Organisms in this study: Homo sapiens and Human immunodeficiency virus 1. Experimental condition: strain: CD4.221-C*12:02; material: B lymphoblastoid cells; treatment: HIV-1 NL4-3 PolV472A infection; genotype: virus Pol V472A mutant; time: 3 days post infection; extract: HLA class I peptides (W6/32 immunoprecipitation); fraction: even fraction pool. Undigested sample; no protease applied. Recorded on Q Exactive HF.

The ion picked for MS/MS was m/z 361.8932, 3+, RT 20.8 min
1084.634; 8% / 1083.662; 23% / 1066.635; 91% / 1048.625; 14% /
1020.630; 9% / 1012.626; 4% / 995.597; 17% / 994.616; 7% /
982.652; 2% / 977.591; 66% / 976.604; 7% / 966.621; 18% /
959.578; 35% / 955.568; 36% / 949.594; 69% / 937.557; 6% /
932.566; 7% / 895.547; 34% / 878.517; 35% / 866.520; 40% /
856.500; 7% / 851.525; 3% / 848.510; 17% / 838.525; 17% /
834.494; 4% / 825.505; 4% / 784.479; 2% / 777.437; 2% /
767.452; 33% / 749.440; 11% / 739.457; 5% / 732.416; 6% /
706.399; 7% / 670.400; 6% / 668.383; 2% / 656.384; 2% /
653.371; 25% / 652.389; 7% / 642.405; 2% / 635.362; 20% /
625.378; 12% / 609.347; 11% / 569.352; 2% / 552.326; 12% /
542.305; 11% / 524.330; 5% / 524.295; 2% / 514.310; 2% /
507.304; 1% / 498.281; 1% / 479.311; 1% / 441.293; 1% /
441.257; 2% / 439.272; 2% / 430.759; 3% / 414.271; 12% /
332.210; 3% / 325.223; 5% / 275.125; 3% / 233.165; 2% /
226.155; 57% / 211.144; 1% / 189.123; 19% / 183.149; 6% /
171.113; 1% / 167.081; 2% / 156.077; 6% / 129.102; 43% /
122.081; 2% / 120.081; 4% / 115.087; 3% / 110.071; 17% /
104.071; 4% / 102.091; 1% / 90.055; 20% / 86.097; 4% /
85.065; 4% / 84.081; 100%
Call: KVRGQTPKVA (very strong)
Elemental formula: C47H86N16O13
Monoisotopic mass: 1082.6560 Da
Precursor mass error: +1.6 ppm
Share of listed intensity explained: 46%
Bonds covered: 8 of 9
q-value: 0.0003
Source protein: Ubiquitin-like FUBI-ribosomal protein eS30 fusion protein (FAU, P62861)
Position in protein: 85-94
Species: Homo sapiens
Precursor neutral mass: 1082.658 Da
Labelled peaks:
90.055 y1
189.123 y2
414.271 y4
856.500 y8
955.568 y9
441.293 b4
569.352 b5
670.400 b6
767.452 b7
895.547 b8
994.616 b9
171.113 y2-H2O
937.557 y9-H2O
211.144 b2-NH3
552.326 b5-NH3
652.389 b6-H2O
653.371 b6-NH3
749.440 b7-H2O
878.517 b8-NH3
439.272 b8-H2O++
976.604 b9-H2O
977.591 b9-NH3
642.405 a6
739.457 a7
966.621 a9
1083.662 prec
325.223 int. PKV
441.257 int. VRGQ
84.081 imm K-NH3